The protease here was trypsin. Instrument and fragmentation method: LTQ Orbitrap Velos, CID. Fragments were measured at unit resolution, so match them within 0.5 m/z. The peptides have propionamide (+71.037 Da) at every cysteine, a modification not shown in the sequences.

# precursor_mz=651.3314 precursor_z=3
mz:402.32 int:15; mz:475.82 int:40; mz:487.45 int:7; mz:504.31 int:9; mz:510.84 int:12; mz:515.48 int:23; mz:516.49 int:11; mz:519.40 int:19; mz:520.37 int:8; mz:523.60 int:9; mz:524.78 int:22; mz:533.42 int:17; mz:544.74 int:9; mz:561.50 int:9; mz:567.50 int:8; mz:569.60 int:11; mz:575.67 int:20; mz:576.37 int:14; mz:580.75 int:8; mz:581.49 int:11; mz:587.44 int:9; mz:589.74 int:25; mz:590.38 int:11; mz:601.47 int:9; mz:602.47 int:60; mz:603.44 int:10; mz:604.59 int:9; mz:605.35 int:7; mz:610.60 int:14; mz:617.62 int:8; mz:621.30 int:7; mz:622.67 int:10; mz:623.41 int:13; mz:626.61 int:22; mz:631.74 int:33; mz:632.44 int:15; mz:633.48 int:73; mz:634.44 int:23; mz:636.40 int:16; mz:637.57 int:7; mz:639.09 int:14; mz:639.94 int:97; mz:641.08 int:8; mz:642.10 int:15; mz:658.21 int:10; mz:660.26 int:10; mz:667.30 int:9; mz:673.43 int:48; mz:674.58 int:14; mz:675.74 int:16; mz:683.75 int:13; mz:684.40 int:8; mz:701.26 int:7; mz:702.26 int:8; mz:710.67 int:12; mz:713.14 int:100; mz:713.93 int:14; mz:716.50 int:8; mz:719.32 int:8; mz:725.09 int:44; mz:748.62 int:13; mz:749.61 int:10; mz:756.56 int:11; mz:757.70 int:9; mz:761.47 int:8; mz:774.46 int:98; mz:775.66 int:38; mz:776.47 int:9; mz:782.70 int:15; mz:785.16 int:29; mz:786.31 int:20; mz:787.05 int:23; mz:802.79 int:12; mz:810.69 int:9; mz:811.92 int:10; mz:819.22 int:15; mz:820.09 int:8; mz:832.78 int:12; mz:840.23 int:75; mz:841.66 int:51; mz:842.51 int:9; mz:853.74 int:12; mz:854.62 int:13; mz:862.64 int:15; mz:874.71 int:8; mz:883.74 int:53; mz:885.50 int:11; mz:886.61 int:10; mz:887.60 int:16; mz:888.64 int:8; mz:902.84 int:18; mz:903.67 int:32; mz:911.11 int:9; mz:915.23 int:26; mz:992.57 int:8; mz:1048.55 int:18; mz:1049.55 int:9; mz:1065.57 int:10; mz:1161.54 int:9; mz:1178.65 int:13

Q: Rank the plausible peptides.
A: WSDDLREYITASLSPAK
Confidence: firm

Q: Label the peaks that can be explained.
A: 774.46 = y8, 840.23 = y15++, 602.47 = y6, 883.74 = y16++, 673.43 = y7, 725.09 = y13++, 775.66 = y8 13C, 903.67 = b16++, 515.48 = y5, 533.42 = b8++, 887.60 = y9, 782.70 = y14++, 402.32 = y4, 674.58 = y7 13C, 1178.65 = b9, 516.49 = y5 13C, 603.44 = y6 13C, 1065.57 = b8, 504.31 = b4, 719.32 = b12++, 580.75 = b9-H2O++, 888.64 = y9 13C

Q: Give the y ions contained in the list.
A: y4, y5, y6, y7, y8, y9, y13, y14, y15 and y16.

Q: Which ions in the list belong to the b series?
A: b4, b8, b9, b12 and b16.

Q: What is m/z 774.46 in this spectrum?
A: What appears at m/z 774.46 is y8, namely the last 8 residues (TASLSPAK), charge 1+.

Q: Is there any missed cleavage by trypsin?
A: 1 in total, after R6.